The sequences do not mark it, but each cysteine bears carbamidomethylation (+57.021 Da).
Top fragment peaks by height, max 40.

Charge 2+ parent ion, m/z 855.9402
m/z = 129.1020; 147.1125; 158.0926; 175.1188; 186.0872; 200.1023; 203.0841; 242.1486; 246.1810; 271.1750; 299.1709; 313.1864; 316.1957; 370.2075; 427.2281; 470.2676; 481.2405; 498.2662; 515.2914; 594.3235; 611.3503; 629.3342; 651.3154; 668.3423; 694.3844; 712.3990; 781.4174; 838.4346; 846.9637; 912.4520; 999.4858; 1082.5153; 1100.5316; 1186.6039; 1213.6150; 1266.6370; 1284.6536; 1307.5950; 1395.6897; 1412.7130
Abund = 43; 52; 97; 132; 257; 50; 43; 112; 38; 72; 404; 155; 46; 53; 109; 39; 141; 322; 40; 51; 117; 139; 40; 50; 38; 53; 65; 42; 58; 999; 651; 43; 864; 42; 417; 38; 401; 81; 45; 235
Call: NALQALTSPGEGGPGSVR
Match probability: 99%
Molecular formula: C71H119N23O26
Theoretical neutral mass: 1709.8697 Da
Precursor mass error: -2.2 ppm
Matched intensity: 91%
Order not shown by the fragments: N1-A2, P9-E11, P14-V17
Peak assignments: y1 (175.1188), y5 (515.2914), y7 (629.3342), y10 (912.4520), y11 (999.4858), y12 (1100.5316), y13 (1213.6150), y14 (1284.6536), y15 (1412.7130), b2 (186.0872), b3 (299.1709), b4 (427.2281), b5 (498.2662), b6 (611.3503), b7 (712.3990), y12-H2O (1082.5153), y14-H2O (1266.6370), y15-NH3 (1395.6897), b5-NH3 (481.2405), b6-NH3 (594.3235), b7-H2O (694.3844), b8-H2O (781.4174), a2 (158.0926), a3 (271.1750), internal-QA (200.1023), internal-LQ (242.1486), internal-ALQ (313.1864)

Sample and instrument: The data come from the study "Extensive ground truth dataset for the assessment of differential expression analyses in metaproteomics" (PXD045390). Protein cleavage by trypsin. The instrument was Orbitrap Exploris 480, and the fragmentation method was HCD.